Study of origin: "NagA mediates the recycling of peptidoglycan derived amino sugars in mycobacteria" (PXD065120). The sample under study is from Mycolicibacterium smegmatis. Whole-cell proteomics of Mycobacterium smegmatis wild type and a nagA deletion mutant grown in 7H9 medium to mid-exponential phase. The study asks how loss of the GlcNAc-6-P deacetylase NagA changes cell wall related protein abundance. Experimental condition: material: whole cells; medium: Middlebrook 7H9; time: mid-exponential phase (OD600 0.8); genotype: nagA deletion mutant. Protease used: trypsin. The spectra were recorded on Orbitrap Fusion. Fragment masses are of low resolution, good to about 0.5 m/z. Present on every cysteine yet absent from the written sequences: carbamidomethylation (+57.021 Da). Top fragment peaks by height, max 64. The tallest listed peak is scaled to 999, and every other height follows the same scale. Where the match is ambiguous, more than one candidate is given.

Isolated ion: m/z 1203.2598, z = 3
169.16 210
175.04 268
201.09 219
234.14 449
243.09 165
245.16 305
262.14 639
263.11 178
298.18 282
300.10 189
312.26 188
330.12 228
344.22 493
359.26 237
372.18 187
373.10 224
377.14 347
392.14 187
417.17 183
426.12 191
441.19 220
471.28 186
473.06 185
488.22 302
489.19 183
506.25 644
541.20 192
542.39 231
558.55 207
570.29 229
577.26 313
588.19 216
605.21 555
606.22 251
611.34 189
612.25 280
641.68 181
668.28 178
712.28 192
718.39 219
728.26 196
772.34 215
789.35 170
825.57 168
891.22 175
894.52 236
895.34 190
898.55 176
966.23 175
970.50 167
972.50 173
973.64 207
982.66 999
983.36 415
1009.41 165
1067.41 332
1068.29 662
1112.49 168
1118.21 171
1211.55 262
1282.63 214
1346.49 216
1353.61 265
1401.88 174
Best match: NFDEVIAQSLEEVGLPAELAEAATTDKYDEALR
Probability correct: 99%
Mods: none | Molecular formula: C157H247N39O58 | Calculated monoisotopic mass: 3606.7577 Da | Error: -0.0 ppm | Share of listed intensity explained: 49% | Source protein: Uncharacterized protein (MSMEG_4688, A0R1B1) | Protein's organism: Mycolicibacterium smegmatis | Residues the ladder does not order: N1-F2, S9-V13, G14-L15, P16-A17, E18-E21, K27-D29, A31-L32
Identified fragments:
y1 175.04
a2 234.14
b2 262.14
y3 359.26
b3 377.14
y4-NH3 471.28
y4 488.22
b4 506.25
a5 577.26
b5-NH3 588.19
b5 605.21
b5 13C 606.22
y20+++ 712.28
b6 718.39
b7-NH3 772.34
b7 789.35
y7 894.52
y16++ 898.55
y18-H2O++ 973.64
y18++ 982.66
y8 1009.41
y20++ 1067.41
y10 1211.55
y11 1282.63
y25++ 1346.49
y12 1353.61